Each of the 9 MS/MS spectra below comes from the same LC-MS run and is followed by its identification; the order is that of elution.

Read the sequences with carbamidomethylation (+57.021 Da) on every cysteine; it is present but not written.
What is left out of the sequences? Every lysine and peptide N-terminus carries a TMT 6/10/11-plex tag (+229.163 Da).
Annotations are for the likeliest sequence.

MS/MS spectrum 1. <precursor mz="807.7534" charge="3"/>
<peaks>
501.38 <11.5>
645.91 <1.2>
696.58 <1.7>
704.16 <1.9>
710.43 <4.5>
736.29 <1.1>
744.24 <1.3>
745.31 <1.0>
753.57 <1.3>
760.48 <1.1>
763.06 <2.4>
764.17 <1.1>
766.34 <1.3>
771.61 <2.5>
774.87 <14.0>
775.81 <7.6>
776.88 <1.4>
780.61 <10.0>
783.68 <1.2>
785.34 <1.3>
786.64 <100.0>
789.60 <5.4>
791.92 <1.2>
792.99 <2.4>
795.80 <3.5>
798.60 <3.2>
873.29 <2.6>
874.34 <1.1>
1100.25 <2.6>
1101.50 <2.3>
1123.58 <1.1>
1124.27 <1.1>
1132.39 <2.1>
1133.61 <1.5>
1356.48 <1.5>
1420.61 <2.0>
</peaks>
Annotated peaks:
873.29 → y7
1420.61 → y12
501.38 → b5(2+)
710.43 → b9(2+)
774.87 → b10(2+) +E
874.34 → y7 13C
Suggested sequence: QKNGDTSTEEPM(ox)LNVQR
Estimated probability: 0.90
Calculated mass: 2420.2371 Da

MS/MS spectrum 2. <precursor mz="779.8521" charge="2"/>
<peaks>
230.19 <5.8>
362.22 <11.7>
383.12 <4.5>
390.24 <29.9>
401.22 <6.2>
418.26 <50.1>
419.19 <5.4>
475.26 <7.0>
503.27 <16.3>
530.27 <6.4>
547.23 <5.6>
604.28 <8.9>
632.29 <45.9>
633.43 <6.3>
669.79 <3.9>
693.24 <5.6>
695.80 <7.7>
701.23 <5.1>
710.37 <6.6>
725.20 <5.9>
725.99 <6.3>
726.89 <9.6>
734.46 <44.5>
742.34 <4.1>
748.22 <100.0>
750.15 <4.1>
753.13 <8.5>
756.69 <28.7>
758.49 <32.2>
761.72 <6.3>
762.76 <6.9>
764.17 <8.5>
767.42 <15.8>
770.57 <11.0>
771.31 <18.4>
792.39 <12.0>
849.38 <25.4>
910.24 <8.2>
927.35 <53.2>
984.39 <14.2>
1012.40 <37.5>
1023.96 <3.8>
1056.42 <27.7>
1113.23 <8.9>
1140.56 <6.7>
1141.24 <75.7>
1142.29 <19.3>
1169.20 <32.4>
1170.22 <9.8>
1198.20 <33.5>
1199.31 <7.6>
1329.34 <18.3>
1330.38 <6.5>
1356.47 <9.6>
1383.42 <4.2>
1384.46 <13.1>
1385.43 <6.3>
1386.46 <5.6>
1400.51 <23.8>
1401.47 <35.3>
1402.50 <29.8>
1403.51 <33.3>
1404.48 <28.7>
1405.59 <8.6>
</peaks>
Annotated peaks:
418.26 → y3 +GWR
547.23 → y4 +E
710.37 → y5 +Y
767.42 → y6 +G
927.35 → y7 +C
1056.42 → y8 +E
390.24 → b1 +C
503.27 → b2 +L
632.29 → b3 +E
792.39 → b4 +C
849.38 → b5 +G
1012.40 → b6 +Y
1384.46 → b9 +EGW
401.22 → y3-NH3
530.27 → y4-NH3
693.24 → y5-NH3
910.24 → y7-NH3
362.22 → a1
475.26 → a2
604.28 → a3
984.39 → a6
419.19 → y3 13C
633.43 → b3 13C
1385.43 → b9 13C
Suggested sequence: CLECGYEGWR
Estimated probability: 0.99
Calculated mass: 1557.6907 Da

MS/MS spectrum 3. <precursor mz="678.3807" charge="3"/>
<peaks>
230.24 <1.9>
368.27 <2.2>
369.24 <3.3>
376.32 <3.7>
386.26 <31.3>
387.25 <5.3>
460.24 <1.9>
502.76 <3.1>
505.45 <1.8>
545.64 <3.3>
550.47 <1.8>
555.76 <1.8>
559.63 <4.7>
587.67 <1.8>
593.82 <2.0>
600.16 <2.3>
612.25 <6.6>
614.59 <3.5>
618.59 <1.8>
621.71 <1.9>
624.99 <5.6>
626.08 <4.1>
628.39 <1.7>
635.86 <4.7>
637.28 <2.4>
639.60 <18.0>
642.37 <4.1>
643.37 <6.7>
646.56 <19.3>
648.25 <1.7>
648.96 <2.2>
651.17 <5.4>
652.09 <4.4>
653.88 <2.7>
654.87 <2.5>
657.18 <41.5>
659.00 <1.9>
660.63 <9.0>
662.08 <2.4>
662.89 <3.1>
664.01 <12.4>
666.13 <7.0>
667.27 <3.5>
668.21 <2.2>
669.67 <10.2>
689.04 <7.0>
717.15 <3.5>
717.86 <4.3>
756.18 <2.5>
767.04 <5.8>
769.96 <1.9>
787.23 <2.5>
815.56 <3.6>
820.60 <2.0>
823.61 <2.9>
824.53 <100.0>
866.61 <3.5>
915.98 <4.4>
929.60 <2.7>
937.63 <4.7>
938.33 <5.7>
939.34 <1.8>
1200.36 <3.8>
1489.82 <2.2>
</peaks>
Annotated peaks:
386.26 → y3 +PNR
600.16 → y5 +VD
657.18 → y6 +G
756.18 → y7 +V
502.76 → b6(2+)
639.60 → b8(2+) +LC
689.04 → b9(2+) +V
767.04 → b11(2+) +GV
824.53 → b12(2+) +D
646.56 → a2
Suggested sequence: SKVSGSLCVGVDPNR
Estimated probability: 0.99
Calculated mass: 2032.1141 Da

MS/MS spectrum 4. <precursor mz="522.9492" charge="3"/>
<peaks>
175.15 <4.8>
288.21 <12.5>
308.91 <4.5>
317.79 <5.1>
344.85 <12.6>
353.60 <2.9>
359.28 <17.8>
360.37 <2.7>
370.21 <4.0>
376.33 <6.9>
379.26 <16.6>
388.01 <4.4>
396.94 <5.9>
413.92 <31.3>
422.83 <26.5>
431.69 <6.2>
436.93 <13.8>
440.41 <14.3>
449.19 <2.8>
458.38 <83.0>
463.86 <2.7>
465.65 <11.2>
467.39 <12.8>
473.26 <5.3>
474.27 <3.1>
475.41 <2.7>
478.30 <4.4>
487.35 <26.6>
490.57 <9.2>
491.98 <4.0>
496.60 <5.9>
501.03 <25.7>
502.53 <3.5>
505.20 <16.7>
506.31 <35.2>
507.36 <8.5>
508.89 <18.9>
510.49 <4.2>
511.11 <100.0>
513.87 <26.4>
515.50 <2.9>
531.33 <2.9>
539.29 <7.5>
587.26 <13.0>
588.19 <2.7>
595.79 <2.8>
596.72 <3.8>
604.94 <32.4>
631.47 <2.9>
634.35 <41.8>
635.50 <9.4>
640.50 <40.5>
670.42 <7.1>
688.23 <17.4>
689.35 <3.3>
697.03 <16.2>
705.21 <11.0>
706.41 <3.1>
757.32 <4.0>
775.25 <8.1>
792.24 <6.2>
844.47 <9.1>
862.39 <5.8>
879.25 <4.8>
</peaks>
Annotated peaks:
175.15 → y1 +R
288.21 → y2 +L
506.31 → y4 +FA
634.35 → y5 +Q
705.21 → y6 +A
396.94 → y7(2+) +S
440.41 → y8(2+) +S
490.57 → y9(2+) +T
587.26 → b3 +EDI
775.25 → b5 +TS
862.39 → b6 +S
467.39 → b7(2+) +A
531.33 → b8(2+) +Q
640.50 → b10(2+) +FA
697.03 → b11(2+) +L
670.42 → b4-H2O
844.47 → b6-H2O
422.83 → b6-H2O(2+)
458.38 → b7-H2O(2+)
344.85 → b4(2+) or y6-NH3(2+)
359.28 → y3 or b1
604.94 → y11(2+) or b9(2+)
507.36 → y4 13C
588.19 → b3 13C
635.50 → y5 13C
706.41 → y6 13C
Suggested sequence: EDITSSAQFALR
Estimated probability: 0.99
Calculated mass: 1565.8252 Da

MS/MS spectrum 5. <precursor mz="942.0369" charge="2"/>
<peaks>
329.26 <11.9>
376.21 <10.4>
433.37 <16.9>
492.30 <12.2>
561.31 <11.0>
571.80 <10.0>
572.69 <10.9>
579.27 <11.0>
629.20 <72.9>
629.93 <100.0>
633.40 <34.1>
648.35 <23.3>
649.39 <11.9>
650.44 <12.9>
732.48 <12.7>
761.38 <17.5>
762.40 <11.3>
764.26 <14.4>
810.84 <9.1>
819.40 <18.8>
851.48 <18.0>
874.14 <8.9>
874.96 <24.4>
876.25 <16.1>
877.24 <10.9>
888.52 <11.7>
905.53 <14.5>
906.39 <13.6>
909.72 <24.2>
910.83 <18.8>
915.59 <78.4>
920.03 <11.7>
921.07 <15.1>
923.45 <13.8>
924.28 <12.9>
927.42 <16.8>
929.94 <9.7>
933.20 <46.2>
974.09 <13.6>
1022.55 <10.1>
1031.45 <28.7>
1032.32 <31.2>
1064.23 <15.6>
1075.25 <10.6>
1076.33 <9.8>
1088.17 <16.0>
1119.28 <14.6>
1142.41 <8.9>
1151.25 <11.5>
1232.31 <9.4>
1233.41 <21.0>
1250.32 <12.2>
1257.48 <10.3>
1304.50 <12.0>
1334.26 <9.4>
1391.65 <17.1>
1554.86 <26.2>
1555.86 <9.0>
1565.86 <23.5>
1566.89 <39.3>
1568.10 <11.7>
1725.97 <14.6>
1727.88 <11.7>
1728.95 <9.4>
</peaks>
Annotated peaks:
376.21 → y1 +K
433.37 → y2 +G
633.40 → y4 +SL
732.48 → y5 +V
819.40 → y6 +S
1032.32 → y8 +VN
1304.50 → y11 +ANS
1391.65 → y12 +S
1554.86 → y13 +Y
329.26 → b1 +V
492.30 → b2 +Y
579.27 → b3 +S
650.44 → b4 +A
764.26 → b5 +N
851.48 → b6 +S
561.31 → b3-H2O
1233.41 → y10 or b10-NH3
933.20 → p-H2O(2+)
1555.86 → y13 13C
Suggested sequence: VYSANSVNSVSLGK
Estimated probability: 0.99
Calculated mass: 1882.0566 Da

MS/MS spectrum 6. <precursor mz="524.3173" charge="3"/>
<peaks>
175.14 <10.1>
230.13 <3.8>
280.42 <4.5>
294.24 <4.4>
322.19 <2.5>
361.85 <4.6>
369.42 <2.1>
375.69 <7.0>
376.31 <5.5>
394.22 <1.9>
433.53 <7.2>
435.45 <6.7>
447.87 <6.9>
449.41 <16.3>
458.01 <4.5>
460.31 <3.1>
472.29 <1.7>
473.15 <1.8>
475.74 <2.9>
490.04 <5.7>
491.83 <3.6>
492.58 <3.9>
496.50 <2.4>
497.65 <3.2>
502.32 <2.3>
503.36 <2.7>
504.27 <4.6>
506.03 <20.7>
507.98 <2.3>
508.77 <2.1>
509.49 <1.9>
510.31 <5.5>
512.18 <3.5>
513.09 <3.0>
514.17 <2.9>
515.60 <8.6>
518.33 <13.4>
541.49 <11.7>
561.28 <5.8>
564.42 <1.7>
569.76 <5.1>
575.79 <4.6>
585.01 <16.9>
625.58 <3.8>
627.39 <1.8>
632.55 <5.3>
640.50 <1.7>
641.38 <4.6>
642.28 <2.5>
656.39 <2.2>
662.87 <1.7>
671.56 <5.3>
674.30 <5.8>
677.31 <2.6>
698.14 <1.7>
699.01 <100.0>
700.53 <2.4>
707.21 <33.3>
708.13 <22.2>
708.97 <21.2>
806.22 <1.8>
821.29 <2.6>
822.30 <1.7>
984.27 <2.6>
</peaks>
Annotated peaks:
175.14 → y1 +R
561.28 → y5
674.30 → y6 +L
821.29 → y7 +F
449.41 → b3(2+) +KYF
506.03 → b4(2+) +L
541.49 → b5(2+) +A
585.01 → b6(2+) +S
641.38 → b7(2+) +L
699.01 → b8(2+) +D
518.33 → p-H2O(3+)
822.30 → y7 13C
Suggested sequence: KYFLASLDR
Estimated probability: 0.99
Calculated mass: 1569.9285 Da

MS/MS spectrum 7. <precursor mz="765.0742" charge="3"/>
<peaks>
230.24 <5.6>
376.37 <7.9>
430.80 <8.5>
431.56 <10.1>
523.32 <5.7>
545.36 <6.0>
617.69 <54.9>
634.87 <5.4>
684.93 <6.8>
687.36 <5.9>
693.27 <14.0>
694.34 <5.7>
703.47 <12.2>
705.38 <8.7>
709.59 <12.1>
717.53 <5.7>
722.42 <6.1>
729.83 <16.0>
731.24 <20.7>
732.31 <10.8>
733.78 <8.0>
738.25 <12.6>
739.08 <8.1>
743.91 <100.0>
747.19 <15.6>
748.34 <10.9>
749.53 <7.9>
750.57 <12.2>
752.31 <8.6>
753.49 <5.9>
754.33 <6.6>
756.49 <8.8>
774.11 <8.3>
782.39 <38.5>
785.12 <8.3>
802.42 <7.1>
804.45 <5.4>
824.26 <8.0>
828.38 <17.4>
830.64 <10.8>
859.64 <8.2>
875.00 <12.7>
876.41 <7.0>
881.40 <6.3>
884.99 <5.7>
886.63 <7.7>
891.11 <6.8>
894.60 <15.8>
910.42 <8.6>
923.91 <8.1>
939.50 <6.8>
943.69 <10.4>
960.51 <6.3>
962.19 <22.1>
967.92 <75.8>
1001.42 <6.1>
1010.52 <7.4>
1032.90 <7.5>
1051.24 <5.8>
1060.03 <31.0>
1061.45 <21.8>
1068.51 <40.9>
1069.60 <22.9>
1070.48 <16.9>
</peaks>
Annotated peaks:
747.19 → y7
876.41 → y8 +E
617.69 → y9(2+) +K
782.39 → y12(2+) +TLD
875.00 → y14(2+) +AD
939.50 → y15(2+) +E
709.59 → b8(2+)
774.11 → b9(2+) +E
802.42 → b10(2+) +G
1010.52 → b14(2+)
1060.03 → b15(2+) +V
1001.42 → b14-H2O(2+)
731.24 → b4 or y11(2+)
Suggested sequence: WEADTLDKEGLSESVR
Estimated probability: 0.99
Calculated mass: 2292.2003 Da

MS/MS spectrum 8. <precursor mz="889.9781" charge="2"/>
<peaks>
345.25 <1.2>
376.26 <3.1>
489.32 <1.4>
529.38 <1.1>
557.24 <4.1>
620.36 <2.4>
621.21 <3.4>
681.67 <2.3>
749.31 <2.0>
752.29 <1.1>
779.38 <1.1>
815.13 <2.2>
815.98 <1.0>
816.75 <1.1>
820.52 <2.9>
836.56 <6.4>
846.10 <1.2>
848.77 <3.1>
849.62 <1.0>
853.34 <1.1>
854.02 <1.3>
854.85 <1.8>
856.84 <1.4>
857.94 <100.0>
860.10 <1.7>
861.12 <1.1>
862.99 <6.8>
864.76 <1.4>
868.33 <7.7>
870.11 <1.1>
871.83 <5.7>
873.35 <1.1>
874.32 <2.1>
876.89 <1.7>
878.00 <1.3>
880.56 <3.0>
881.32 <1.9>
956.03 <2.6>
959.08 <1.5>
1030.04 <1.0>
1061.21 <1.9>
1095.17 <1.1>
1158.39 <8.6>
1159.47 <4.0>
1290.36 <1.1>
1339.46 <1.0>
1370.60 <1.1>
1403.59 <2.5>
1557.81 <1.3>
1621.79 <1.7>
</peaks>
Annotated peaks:
376.26 → y1 +K
620.36 → y3 +MI
749.31 → y4 +E
820.52 → y5 +A
1158.39 → y8 +PQL
621.21 → b3 +DM(ox)E
1403.59 → b10
Suggested sequence: DM(ox)EPQLAEMIK
Estimated probability: 0.90
Calculated mass: 1777.9360 Da

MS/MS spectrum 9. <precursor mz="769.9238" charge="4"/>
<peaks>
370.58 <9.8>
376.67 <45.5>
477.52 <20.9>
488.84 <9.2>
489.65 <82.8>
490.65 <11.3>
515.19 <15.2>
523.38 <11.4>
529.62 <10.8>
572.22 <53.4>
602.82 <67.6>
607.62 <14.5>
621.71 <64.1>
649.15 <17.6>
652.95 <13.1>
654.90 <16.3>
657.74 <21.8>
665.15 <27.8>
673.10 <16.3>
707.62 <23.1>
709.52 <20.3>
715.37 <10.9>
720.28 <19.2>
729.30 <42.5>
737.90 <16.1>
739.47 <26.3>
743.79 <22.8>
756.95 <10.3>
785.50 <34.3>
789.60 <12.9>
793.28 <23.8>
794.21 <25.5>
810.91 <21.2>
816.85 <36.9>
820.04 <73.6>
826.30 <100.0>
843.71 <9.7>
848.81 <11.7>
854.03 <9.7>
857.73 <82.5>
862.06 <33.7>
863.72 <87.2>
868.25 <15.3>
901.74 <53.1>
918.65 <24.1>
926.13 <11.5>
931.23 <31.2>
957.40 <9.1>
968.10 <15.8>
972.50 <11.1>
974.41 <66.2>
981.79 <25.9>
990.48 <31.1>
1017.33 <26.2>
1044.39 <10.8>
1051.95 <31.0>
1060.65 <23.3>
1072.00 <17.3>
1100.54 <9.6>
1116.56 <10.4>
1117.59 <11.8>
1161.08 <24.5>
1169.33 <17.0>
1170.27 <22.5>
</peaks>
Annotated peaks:
376.67 → y1 +K
489.65 → y2 +L
602.82 → y3 +L
370.58 → y4(2+) +H
918.65 → y14(2+)
515.19 → b6(2+)
572.22 → b7(2+) +N
621.71 → b8(2+) +V
665.15 → b9(2+) +S
729.30 → b10(2+) +Q
857.73 → b12(2+) +EQ
931.23 → b13(2+) +F
981.79 → b14(2+) +T
1017.33 → b15(2+) +A
1060.65 → b16(2+) +S
863.72 → b20(3+)
848.81 → b12-H2O(2+)
1051.95 → b16-H2O(2+)
490.65 → y2 13C
Suggested sequence: AKGPSENVSQEQFTASMSHLLK
Estimated probability: 0.99
Calculated mass: 3075.6632 Da

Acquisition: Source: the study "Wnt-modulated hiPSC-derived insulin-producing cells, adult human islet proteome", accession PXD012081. Sample origin: Homo sapiens. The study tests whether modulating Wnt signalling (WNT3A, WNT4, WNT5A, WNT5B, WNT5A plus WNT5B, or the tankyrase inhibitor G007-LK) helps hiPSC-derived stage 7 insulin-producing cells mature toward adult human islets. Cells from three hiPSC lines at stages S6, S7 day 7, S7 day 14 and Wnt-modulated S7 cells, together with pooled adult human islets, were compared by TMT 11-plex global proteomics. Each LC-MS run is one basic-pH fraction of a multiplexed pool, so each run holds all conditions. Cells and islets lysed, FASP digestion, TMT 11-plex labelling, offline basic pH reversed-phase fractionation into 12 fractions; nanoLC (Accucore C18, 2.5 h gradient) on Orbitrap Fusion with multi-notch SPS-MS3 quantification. Conditions of this sample: run type: fraction series; material: hiPSC-derived pancreatic endocrine cells and adult pancreatic islets (mixed in TMT pool); extract: basic pH reversed-phase peptide fraction. Digestion enzyme: trypsin. Recorded with CID fragmentation (instrument: Orbitrap Fusion). Low-resolution MS/MS; allow 0.5 m/z on fragment masses.